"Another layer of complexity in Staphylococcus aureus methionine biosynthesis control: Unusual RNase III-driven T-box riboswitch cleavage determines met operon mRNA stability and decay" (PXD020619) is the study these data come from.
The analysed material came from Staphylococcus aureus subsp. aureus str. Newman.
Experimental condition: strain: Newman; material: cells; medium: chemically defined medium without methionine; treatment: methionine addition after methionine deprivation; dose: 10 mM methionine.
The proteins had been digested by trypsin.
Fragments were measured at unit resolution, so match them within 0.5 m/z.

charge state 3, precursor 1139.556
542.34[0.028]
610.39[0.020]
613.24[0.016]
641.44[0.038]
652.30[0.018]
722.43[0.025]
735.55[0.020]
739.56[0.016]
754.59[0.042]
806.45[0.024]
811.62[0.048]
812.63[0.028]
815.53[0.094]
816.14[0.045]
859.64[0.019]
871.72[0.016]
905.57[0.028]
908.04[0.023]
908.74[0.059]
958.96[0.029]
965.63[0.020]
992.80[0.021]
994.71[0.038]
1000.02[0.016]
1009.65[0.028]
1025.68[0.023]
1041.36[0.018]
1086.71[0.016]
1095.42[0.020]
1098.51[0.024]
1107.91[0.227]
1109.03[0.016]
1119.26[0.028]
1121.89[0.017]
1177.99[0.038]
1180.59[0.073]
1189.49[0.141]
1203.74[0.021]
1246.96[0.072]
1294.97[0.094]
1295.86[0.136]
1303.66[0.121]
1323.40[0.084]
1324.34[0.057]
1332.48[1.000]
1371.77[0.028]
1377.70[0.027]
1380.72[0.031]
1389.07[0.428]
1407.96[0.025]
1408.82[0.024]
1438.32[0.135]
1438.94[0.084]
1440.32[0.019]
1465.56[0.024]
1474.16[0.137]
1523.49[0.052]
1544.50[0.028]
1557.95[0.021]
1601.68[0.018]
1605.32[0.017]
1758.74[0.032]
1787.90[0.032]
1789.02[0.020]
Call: EIEVAVLGNDYPEATWPGEVVKDVAFYDYK (near certain, 99%)
Modifications: none; Formula: C159H230N34O50; Theoretical neutral mass: 3415.6500 Da; Share of listed intensity explained: 70%; Cleavages seen: 13 of 29; Protein's organism: Staphylococcus aureus; Residues whose order the peaks leave open: E1-E3, P12-E13, A14-W16, P17-D23, A25-K30
Peak identities:
542.34[0.028] <b5>
610.39[0.020] <?>
613.24[0.016] <?>
641.44[0.038] <b6>
652.30[0.018] <?>
722.43[0.025] <?>
735.55[0.020] <?>
739.56[0.016] <?>
754.59[0.042] <b7>
806.45[0.024] <y6>
811.62[0.048] <b8>
812.63[0.028] <b8 M+1>
815.53[0.094] <y14^2>
816.14[0.045] <?>
859.64[0.019] <?>
871.72[0.016] <?>
905.57[0.028] <y7>
908.04[0.023] <?>
908.74[0.059] <?>
958.96[0.029] <?>
965.63[0.020] <?>
992.80[0.021] <?>
994.71[0.038] <y17^2>
1000.02[0.016] <?>
1009.65[0.028] <?>
1025.68[0.023] <?>
1041.36[0.018] <?>
1086.71[0.016] <?>
1095.42[0.020] <?>
1098.51[0.024] <?>
1107.91[0.227] <y19^2>
1109.03[0.016] <?>
1119.26[0.028] <?>
1121.89[0.017] <?>
1177.99[0.038] <?>
1180.59[0.073] <?>
1189.49[0.141] <y20^2>
1203.74[0.021] <b11>
1246.96[0.072] <y21^2>
1294.97[0.094] <y22-H2O^2>
1295.86[0.136] <?>
1303.66[0.121] <y22^2>
1323.40[0.084] <y23-H2O^2>
1324.34[0.057] <?>
1332.48[1.000] <y23^2>
1371.77[0.028] <?>
1377.70[0.027] <?>
1380.72[0.031] <?>
1389.07[0.428] <y24^2>
1407.96[0.025] <?>
1408.82[0.024] <?>
1438.32[0.135] <y25^2>
1438.94[0.084] <?>
1440.32[0.019] <?>
1465.56[0.024] <?>
1474.16[0.137] <y26^2>
1523.49[0.052] <y27^2>
1544.50[0.028] <?>
1557.95[0.021] <?>
1601.68[0.018] <?>
1605.32[0.017] <?>
1758.74[0.032] <?>
1787.90[0.032] <b16>
1789.02[0.020] <b16 M+1>